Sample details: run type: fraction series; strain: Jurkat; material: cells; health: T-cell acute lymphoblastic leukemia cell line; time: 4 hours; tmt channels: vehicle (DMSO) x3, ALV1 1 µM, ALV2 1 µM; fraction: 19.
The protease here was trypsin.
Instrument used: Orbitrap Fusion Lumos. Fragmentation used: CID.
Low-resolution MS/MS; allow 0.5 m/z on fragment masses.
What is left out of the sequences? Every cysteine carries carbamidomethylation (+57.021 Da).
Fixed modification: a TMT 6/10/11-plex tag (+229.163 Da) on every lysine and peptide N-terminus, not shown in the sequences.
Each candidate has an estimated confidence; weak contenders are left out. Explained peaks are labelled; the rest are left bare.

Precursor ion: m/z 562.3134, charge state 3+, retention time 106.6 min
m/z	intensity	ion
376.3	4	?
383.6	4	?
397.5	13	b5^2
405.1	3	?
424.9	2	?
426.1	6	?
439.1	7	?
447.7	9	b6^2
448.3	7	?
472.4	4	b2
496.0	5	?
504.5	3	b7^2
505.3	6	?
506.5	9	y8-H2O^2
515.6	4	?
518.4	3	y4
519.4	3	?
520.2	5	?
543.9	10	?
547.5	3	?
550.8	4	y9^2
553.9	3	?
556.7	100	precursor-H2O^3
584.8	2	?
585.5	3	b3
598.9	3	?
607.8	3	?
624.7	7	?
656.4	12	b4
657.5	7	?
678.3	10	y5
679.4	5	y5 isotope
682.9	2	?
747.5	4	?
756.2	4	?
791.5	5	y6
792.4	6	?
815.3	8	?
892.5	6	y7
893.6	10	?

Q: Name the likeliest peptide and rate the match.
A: IEIAHTLCLTER, probability 99%

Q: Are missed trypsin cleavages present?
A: It has none.

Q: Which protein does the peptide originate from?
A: Homeobox protein Hox-B7 (HOXB7, P09629), residues 168 to 179.